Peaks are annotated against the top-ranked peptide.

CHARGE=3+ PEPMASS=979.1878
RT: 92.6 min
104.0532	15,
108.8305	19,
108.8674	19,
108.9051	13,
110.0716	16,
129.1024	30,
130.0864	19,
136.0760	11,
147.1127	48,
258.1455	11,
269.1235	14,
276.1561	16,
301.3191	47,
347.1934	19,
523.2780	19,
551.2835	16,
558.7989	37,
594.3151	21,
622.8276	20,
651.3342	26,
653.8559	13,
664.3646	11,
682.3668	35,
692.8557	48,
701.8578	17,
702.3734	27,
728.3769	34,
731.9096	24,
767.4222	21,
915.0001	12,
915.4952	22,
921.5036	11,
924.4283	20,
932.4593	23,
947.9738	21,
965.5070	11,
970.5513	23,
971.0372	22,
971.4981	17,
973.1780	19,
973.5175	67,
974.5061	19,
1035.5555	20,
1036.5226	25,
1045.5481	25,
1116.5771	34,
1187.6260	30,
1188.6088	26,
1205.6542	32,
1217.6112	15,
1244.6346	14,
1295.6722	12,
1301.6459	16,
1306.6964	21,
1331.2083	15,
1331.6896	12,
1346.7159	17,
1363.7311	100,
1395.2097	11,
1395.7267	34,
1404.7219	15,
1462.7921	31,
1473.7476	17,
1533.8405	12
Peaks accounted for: 104.0532: immonium M; 129.1024: y1-H2O; 130.0864: y1-NH3; 136.0760: immonium Y; 147.1127: y1; 258.1455: y2-H2O; 276.1561: y2; 347.1934: y3; 523.2780: b9(2+); 551.2835: y5; 558.7989: b10(2+); 594.3151: b11(2+); 622.8276: b12(2+); 651.3342: b13(2+); 653.8559: y12(2+); 664.3646: y6; 682.3668: y13(2+); 692.8557: b14-H2O(2+); 701.8578: b14(2+); 728.3769: b15-H2O(2+); 731.9096: y14(2+); 767.4222: y15(2+); 921.5036: y8; 932.4593: b8; 973.1780: precursor-H2O(3+); 973.5175: precursor-NH3(3+); 1035.5555: y9; 1045.5481: b9; 1116.5771: b10; 1187.6260: b11; 1205.6542: y11; 1244.6346: b12; 1301.6459: b13; 1306.6964: y12; 1346.7159: y13-NH3; 1363.7311: y13; 1395.2097: b28(2+); 1462.7921: y14; 1473.7476: b15; 1533.8405: y15
Peptide matches:
1. AAMPRIYELAAGGTAVGTGLNTRIGFAEK, probability 99%
Mods: none
Chemical formula: C129H211N37O39S
Theoretical neutral mass: 2934.5386 Da
Backbone bonds with an ion: 18 of 28
Species: Mus musculus
Observed mass: 2934.542 Da

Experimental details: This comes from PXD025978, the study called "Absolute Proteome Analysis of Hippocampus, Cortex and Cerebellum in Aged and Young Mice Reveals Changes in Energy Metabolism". In terms of species, the sample is from Mus musculus. Conditions of this sample: strain: C57BL/10J; extract: SDS lysate, MED FASP LysC and trypsin digest. Enzymatic digestion was performed using trypsin. The fragmentation method was HCD, and the measurements were made on Q Exactive HF.